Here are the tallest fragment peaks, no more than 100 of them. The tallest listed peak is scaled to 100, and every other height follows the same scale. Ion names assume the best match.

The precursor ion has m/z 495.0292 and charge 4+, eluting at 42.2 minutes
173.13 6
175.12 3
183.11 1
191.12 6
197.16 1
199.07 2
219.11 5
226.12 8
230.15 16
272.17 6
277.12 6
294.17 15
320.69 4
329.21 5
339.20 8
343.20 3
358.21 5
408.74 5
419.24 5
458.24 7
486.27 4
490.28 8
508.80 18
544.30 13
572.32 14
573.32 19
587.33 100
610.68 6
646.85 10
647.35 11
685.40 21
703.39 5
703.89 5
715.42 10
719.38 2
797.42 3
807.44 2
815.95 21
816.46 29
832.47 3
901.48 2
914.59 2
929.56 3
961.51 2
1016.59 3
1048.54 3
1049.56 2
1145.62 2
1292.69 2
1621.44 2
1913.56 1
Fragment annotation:
175.12: y1
272.17: y2
419.24: y3
490.28: y4
587.33: y5
294.17: y5(2+)
715.42: y6
358.21: y6(2+)
816.46: y7
408.74: y7(2+)
929.56: y8
1016.59: y9
508.80: y9(2+)
1145.62: y10
573.32: y10(2+)
1292.69: y11
646.85: y11(2+)
703.39: y12(2+)
815.95: y14(2+)
544.30: y14(3+)
610.68: y16(3+)
219.11: b2
572.32: b5
685.40: b6
343.20: b6(2+)
832.47: b7
961.51: b8
1048.54: b9
807.44: y14-NH3(2+)
191.12: a2
226.12: internal PQ
230.15: internal TK
277.12: internal FE
339.20: internal PQL
486.27: internal PQLF
647.35: y11(2+) iso1
703.89: y12(2+) iso1
Peptide: FAKPQLFESITKPAFPR
Assignment confidence: 0.99
Alternatives: -
Modified residues: none
Elemental formula: C95H145N23O23
Mass error: -0.3 ppm
Cleavages seen: 15 of 16
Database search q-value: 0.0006

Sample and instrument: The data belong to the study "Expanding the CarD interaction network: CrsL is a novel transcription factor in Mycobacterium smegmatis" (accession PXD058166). Species: Mycolicibacterium smegmatis. Sample details: material: cells; genotype: wild type (untagged); time: stationary phase (24 h); medium: Middlebrook 7H9 with 0.2% glycerol and 0.05% Tween 80; extract: anti-FLAG immunoprecipitation eluate. Cleaved with trypsin. Spectra were recorded on Orbitrap Fusion Lumos using HCD fragmentation.